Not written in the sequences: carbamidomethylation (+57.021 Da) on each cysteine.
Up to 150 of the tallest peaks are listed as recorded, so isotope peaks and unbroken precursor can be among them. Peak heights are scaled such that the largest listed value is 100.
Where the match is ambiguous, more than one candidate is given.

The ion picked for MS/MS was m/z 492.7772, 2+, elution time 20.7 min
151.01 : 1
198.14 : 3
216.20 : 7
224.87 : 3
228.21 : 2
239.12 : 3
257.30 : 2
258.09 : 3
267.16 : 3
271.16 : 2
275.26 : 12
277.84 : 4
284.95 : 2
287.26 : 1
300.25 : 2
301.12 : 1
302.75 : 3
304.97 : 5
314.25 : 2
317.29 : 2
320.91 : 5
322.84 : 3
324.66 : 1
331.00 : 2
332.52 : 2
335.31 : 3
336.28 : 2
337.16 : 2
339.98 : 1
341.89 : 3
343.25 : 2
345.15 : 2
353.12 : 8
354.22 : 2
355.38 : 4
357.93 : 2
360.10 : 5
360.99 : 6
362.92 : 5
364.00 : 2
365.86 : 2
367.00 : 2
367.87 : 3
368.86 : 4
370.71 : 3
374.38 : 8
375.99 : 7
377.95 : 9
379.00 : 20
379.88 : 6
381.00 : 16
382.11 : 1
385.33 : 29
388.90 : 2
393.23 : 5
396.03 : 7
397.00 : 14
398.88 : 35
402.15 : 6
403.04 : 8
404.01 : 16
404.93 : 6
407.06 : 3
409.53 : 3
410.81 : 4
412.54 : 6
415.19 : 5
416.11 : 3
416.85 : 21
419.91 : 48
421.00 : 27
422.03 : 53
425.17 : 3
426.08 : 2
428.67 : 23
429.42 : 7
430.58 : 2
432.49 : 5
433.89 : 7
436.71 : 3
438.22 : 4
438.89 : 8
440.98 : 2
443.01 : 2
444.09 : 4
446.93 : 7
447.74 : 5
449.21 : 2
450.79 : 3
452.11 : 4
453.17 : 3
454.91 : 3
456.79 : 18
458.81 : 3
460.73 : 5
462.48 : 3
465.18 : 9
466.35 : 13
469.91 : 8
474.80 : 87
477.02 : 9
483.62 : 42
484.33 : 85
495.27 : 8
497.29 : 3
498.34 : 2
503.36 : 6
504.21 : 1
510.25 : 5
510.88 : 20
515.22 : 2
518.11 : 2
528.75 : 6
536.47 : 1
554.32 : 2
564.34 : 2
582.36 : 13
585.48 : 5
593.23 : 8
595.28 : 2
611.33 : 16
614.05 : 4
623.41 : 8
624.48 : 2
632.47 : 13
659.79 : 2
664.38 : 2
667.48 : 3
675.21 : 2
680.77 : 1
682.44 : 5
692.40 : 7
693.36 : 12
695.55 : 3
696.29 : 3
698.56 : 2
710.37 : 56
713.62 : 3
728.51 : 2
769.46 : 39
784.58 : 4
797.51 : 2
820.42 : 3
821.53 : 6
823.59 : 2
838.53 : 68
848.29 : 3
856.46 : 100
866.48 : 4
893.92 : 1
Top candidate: KSHEEVKK
How sure: high, 99%
Formula: C42H73N13O14 | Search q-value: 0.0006 | Taxon: Pogona vitticeps | Precursor neutral mass: 983.540 Da | Residues whose order the peaks leave open: none
Annotated peaks: b2-H2O 198.14, b2 216.20, y2 275.26, b3-H2O 335.31, y3 374.38, y6²⁺ 385.33, b7²⁺ or y7-H2O²⁺ 419.91, y7²⁺ 428.67, b4-NH3 465.18, precursor-H2O²⁺ 483.62, y4 503.36, y4 M+1 504.21, b5 611.33, y5 632.47, b6-H2O 692.40, b6-NH3 693.36, b6 710.37, y6 769.46, b7 838.53, y7 856.46

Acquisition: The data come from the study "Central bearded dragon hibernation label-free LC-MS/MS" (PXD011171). The sample derives from Pogona vitticeps. The protein sample was treated with trypsin for digestion. Recorded on Orbitrap Fusion Lumos. Fragment masses are of low resolution, good to about 0.5 m/z.